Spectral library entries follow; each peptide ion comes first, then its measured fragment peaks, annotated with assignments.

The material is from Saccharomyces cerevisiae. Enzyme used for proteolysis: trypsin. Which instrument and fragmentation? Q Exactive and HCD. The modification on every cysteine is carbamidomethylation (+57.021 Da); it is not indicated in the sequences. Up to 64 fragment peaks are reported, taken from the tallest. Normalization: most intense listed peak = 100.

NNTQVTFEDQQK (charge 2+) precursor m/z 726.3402
pic 101.0712 intensité 10.6 "immonium Q"
pic 120.0806 intensité 4.6 "immonium F"
pic 129.1018 intensité 35.9 "y1-H2O"
pic 130.0854 intensité 6.4 "y1-NH3"
pic 136.0760 intensité 3.9
pic 147.1125 intensité 18.2 "y1"
pic 167.0438 intensité 4.6
pic 175.1176 intensité 5.6
pic 178.0511 intensité 3.6
pic 184.0707 intensité 24.3
pic 195.0387 intensité 12.7
pic 201.0983 intensité 4.2 "a2"
pic 212.0666 intensité 39.1 "b2-NH3"
pic 212.1017 intensité 18.3 "int(TQ-H2O)"
pic 216.0984 intensité 4.5 "int(NT)"
pic 229.0925 intensité 81.4 "b2"
pic 230.1129 intensité 23.1 "int(TQ)"
pic 249.1210 intensité 4.3 "int(TF)"
pic 257.1617 intensité 3.8 "y2-H2O"
pic 258.1425 intensité 10.1 "y2-NH3"
pic 267.1073 intensité 4.2
pic 269.0894 intensité 4.4
pic 275.1696 intensité 11.4 "y2"
pic 295.1039 intensité 5.8
pic 296.0874 intensité 4.2
pic 311.1725 intensité 4.2
pic 312.1272 intensité 26.2 "b3-H2O"
pic 313.1133 intensité 12.0 "b3-NH3"
pic 329.1504 intensité 4.4
pic 330.1382 intensité 18.7 "b3"
pic 354.1379 intensité 5.8
pic 355.1198 intensité 5.8
pic 385.2190 intensité 14.6 "y3-H2O"
pic 386.2014 intensité 23.4 "y3-NH3"
pic 403.2255 intensité 14.5 "y3"
pic 406.1367 intensité 4.6
pic 423.1597 intensité 11.4
pic 424.1440 intensité 5.1
pic 440.1876 intensité 5.0 "b4-H2O"
pic 441.1704 intensité 6.7 "b4-NH3"
pic 458.1992 intensité 5.7 "b4"
pic 518.2567 intensité 23.8 "y4"
pic 523.2171 intensité 4.5
pic 557.2612 intensité 5.3 "b5"
pic 592.2571 intensité 4.0
pic 629.2913 intensité 4.0 "y5-H2O"
pic 647.2941 intensité 26.5 "y5"
pic 709.4221 intensité 13.0
pic 710.4449 intensité 4.3
pic 730.5859 intensité 3.6
pic 794.3678 intensité 41.0 "y6"
pic 844.4400 intensité 10.6
pic 878.3657 intensité 4.8
pic 895.4074 intensité 100.0 "y7"
pic 896.4231 intensité 33.9
pic 977.4454 intensité 4.6 "y8-NH3"
pic 994.4849 intensité 54.7 "y8"
pic 995.4598 intensité 15.6
pic 1058.6138 intensité 3.9
pic 1105.4968 intensité 14.3 "y9-NH3"
pic 1122.5315 intensité 4.5 "y9"
pic 1123.5311 intensité 5.6 "y9 isotope"
pic 1223.6218 intensité 19.1
pic 1225.5908 intensité 4.2
Confidence in the match: confident, 99%

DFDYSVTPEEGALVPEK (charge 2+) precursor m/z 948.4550
pic 136.0760 intensité 6.5 "immonium Y"
pic 147.1125 intensité 4.6 "y1"
pic 175.1197 intensité 2.8
pic 199.1061 intensité 5.0
pic 201.1227 intensité 2.6
pic 227.1031 intensité 12.4
pic 231.0588 intensité 4.9
pic 235.1060 intensité 17.6 "a2"
pic 251.1024 intensité 8.4
pic 258.1425 intensité 5.5 "y2-H2O"
pic 263.1029 intensité 19.9 "b2"
pic 302.0973 intensité 20.9
pic 330.1268 intensité 8.0
pic 348.1154 intensité 7.1 "int(DYS-H2O)"
pic 355.1578 intensité 5.3
pic 356.1427 intensité 11.1 "int(PEE)"
pic 366.1290 intensité 2.3 "int(DYS)"
pic 373.1666 intensité 5.3
pic 373.2087 intensité 49.3 "y3"
pic 378.1256 intensité 25.2 "b3"
pic 383.1546 intensité 6.4
pic 390.2107 intensité 12.6
pic 401.1671 intensité 28.1
pic 413.1675 intensité 2.2 "int(PEEG)"
pic 447.1459 intensité 2.5
pic 455.2180 intensité 7.6
pic 472.2365 intensité 7.7
pic 472.2852 intensité 3.9 "y4"
pic 482.2239 intensité 4.3
pic 484.1975 intensité 9.8
pic 500.2306 intensité 19.3
pic 513.1917 intensité 2.4
pic 554.2784 intensité 2.5
pic 569.2946 intensité 5.4
pic 583.2731 intensité 10.8
pic 585.2515 intensité 4.8
pic 597.2925 intensité 19.3
pic 599.2919 intensité 4.8
pic 610.2100 intensité 2.6 "b5-H2O"
pic 628.2294 intensité 2.5 "b5"
pic 668.3512 intensité 4.7
pic 680.3268 intensité 2.6
pic 682.3373 intensité 14.1
pic 696.3580 intensité 12.3
pic 698.3336 intensité 6.3
pic 754.9080 intensité 16.7
pic 766.3511 intensité 2.4
pic 779.3945 intensité 5.0
pic 797.4085 intensité 12.3
pic 1068.5541 intensité 31.0 "y10"
pic 1080.4773 intensité 5.3
pic 1097.4861 intensité 100.0
pic 1169.5920 intensité 21.1 "y11"
pic 1170.6166 intensité 10.6
pic 1196.5613 intensité 12.9
pic 1268.6542 intensité 2.2 "y12"
pic 1269.6836 intensité 2.9
pic 1297.6024 intensité 36.5
pic 1299.6434 intensité 2.7
pic 1355.7036 intensité 5.6 "y13"
pic 1396.6718 intensité 30.4
pic 1397.7056 intensité 14.4
pic 1398.6494 intensité 2.7
pic 1495.7684 intensité 6.4
Confidence in the match: fairly confident, 90%

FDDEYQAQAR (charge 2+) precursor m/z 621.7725
pic 86.0971 intensité 23.9
pic 101.0712 intensité 3.8 "immonium Q"
pic 102.0547 intensité 6.3 "immonium E"
pic 110.0713 intensité 7.7
pic 112.0868 intensité 6.2 "immonium R-NH3"
pic 120.0806 intensité 100.0 "immonium F"
pic 126.0913 intensité 77.2
pic 129.1018 intensité 31.2
pic 130.0853 intensité 15.7
pic 136.0758 intensité 15.5 "immonium Y"
pic 147.1125 intensité 17.2
pic 158.0920 intensité 6.5 "y1-NH3"
pic 167.0932 intensité 11.5
pic 175.1179 intensité 28.3 "y1"
pic 178.0622 intensité 11.4
pic 183.1474 intensité 17.8
pic 185.1649 intensité 3.2
pic 195.0878 intensité 71.4
pic 211.1439 intensité 10.2
pic 213.1575 intensité 3.6
pic 217.0979 intensité 14.7
pic 218.1498 intensité 7.9
pic 228.1349 intensité 19.0
pic 235.1057 intensité 19.9 "a2"
pic 244.1647 intensité 19.4
pic 245.0756 intensité 9.3
pic 246.1564 intensité 9.9 "y2"
pic 263.1037 intensité 17.2 "b2"
pic 285.1543 intensité 14.0
pic 294.1537 intensité 25.0
pic 332.1904 intensité 10.1
pic 341.1429 intensité 3.5
pic 360.1039 intensité 7.5 "int(DDE)"
pic 374.2150 intensité 8.4 "y3"
pic 378.1261 intensité 19.0 "b3"
pic 392.1899 intensité 9.1
pic 412.1815 intensité 3.7
pic 445.2517 intensité 28.3 "y4"
pic 471.2549 intensité 6.5
pic 556.2767 intensité 6.2
pic 558.2866 intensité 36.3
pic 559.3177 intensité 16.0
pic 564.7734 intensité 7.6
pic 573.3109 intensité 31.6 "y5"
pic 602.3091 intensité 3.3
pic 604.3474 intensité 3.5
pic 709.4400 intensité 3.7
pic 729.4297 intensité 21.6
pic 730.4197 intensité 10.7
pic 736.3743 intensité 39.3 "y6"
pic 844.4399 intensité 6.4
pic 847.3804 intensité 8.1
pic 865.4102 intensité 12.0 "y7"
pic 899.5068 intensité 3.2
pic 916.4793 intensité 3.0
pic 918.4133 intensité 14.4
pic 949.4548 intensité 11.8
pic 980.4441 intensité 26.5 "y8"
pic 1013.5825 intensité 17.2
pic 1014.5762 intensité 17.9
pic 1031.5052 intensité 3.4
pic 1048.5254 intensité 7.2
pic 1095.4655 intensité 14.7 "y9"
pic 1096.4525 intensité 7.0
Confidence in the match: confident, 99%

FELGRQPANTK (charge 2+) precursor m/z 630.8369
pic 91.8551 intensité 6.6
pic 110.0714 intensité 11.5
pic 120.0805 intensité 100.0 "immonium F"
pic 129.1020 intensité 89.9 "y1-H2O"
pic 130.0860 intensité 42.7 "y1-NH3"
pic 136.0759 intensité 17.9
pic 145.0971 intensité 5.9
pic 147.1123 intensité 81.5 "y1"
pic 173.0911 intensité 11.1
pic 185.1285 intensité 18.6
pic 186.0899 intensité 12.1
pic 201.1227 intensité 12.3
pic 215.1386 intensité 5.6
pic 230.1498 intensité 12.5 "y2-H2O"
pic 237.0864 intensité 5.5
pic 246.1809 intensité 32.1
pic 248.1597 intensité 41.6 "y2"
pic 249.1229 intensité 79.4 "a2"
pic 254.1501 intensité 29.6
pic 260.1967 intensité 12.5
pic 269.0885 intensité 20.4
pic 272.1597 intensité 34.5
pic 277.1174 intensité 64.6 "b2"
pic 286.1757 intensité 7.0
pic 294.1820 intensité 13.5
pic 300.1914 intensité 6.0
pic 339.2413 intensité 15.1
pic 343.2342 intensité 11.9
pic 345.1772 intensité 6.2 "y3-NH3"
pic 353.2182 intensité 12.8
pic 357.2488 intensité 17.2
pic 359.2655 intensité 12.9
pic 362.2039 intensité 12.7 "y3"
pic 367.2326 intensité 40.6
pic 371.2280 intensité 29.3
pic 385.2415 intensité 27.6
pic 395.2678 intensité 5.4
pic 436.2398 intensité 12.3 "y8^2+"
pic 446.2960 intensité 21.7
pic 456.3176 intensité 15.6
pic 466.3043 intensité 13.3
pic 484.3193 intensité 6.4
pic 492.7805 intensité 45.9 "y9^2+"
pic 526.7973 intensité 12.2
pic 530.2923 intensité 20.8 "y5"
pic 557.3008 intensité 7.6 "y10^2+"
pic 603.3265 intensité 15.6 "b5"
pic 617.2919 intensité 15.8
pic 621.8345 intensité 15.2 "parent-H2O^2+"
pic 622.3333 intensité 25.6 "parent-NH3^2+"
pic 668.3500 intensité 13.9
pic 703.3909 intensité 15.6 "a6"
pic 731.3823 intensité 24.6 "b6"
pic 780.3477 intensité 27.3
pic 854.4482 intensité 17.5 "y8-NH3"
pic 871.4744 intensité 41.5 "y8"
pic 881.4048 intensité 21.1
pic 899.4619 intensité 22.6 "b8"
pic 900.4764 intensité 5.8
pic 967.5283 intensité 20.1 "y9-NH3"
pic 984.5596 intensité 35.7 "y9"
pic 1013.5115 intensité 33.9 "b9"
pic 1086.5671 intensité 6.1 "a10"
pic 1114.5707 intensité 19.9 "b10"
Confidence in the match: confident, 99%

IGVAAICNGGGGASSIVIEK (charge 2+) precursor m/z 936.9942
pic 129.1019 intensité 10.2 "y1-H2O"
pic 147.1130 intensité 23.9 "y1"
pic 171.1125 intensité 13.7 "b2"
pic 171.1491 intensité 8.0
pic 197.1280 intensité 22.9
pic 199.1441 intensité 7.7
pic 213.1590 intensité 6.5 "int(IV)"
pic 215.1387 intensité 7.2 "int(IE-CO)"
pic 225.1595 intensité 7.0
pic 228.1332 intensité 30.3 "int(GVA)"
pic 229.6183 intensité 5.8
pic 242.1486 intensité 9.4 "int(VAA)"
pic 243.1330 intensité 8.0 "int(IE)"
pic 256.1649 intensité 9.5 "int(AAI)"
pic 258.1438 intensité 30.9 "y2-H2O"
pic 268.1640 intensité 7.2
pic 270.1798 intensité 40.9 "b3"
pic 271.1768 intensité 12.4
pic 276.1552 intensité 26.8 "y2"
pic 296.1978 intensité 7.5
pic 299.1705 intensité 89.5 "int(GVAA)"
pic 313.1864 intensité 38.3
pic 313.2204 intensité 8.3 "a4"
pic 341.2195 intensité 22.6 "b4"
pic 353.2195 intensité 8.7
pic 367.2330 intensité 30.9
pic 384.2592 intensité 55.9 "a5"
pic 389.2390 intensité 64.7 "y3"
pic 409.2766 intensité 6.3
pic 412.2548 intensité 92.1 "b5"
pic 426.2690 intensité 13.1
pic 480.3173 intensité 8.6
pic 488.3056 intensité 53.2 "y4"
pic 497.3448 intensité 9.7 "a6"
pic 525.3397 intensité 26.9 "b6"
pic 537.3085 intensité 7.4
pic 601.3874 intensité 12.5 "y5"
pic 618.7930 intensité 8.8
pic 674.8274 intensité 9.0 "y14^2+"
pic 688.4214 intensité 13.5 "y6"
pic 691.3620 intensité 7.1
pic 722.8527 intensité 9.7 "y15-NH3^2+"
pic 775.4547 intensité 29.1 "y7"
pic 835.3625 intensité 7.4
pic 844.3245 intensité 7.8
pic 846.4935 intensité 10.5 "y8"
pic 903.5151 intensité 9.5 "y9"
pic 1010.4683 intensité 7.8 "b12-NH3"
pic 1017.5593 intensité 32.3 "y11"
pic 1056.5651 intensité 7.2 "y12-H2O"
pic 1074.5706 intensité 73.3 "y12"
pic 1170.5421 intensité 9.6
pic 1183.6393 intensité 52.4
pic 1188.6123 intensité 51.8 "y13"
pic 1233.5846 intensité 9.4
pic 1234.5989 intensité 12.0
pic 1254.5763 intensité 10.2 "b15-H2O"
pic 1331.6198 intensité 23.2 "y14-NH3"
pic 1348.6506 intensité 100.0 "y14"
pic 1444.6719 intensité 10.7
pic 1461.7483 intensité 48.8 "y15"
pic 1462.7212 intensité 23.1
pic 1532.7548 intensité 13.8 "y16"
pic 1533.7710 intensité 25.5 "y16 isotope"
Confidence in the match: confident, 99%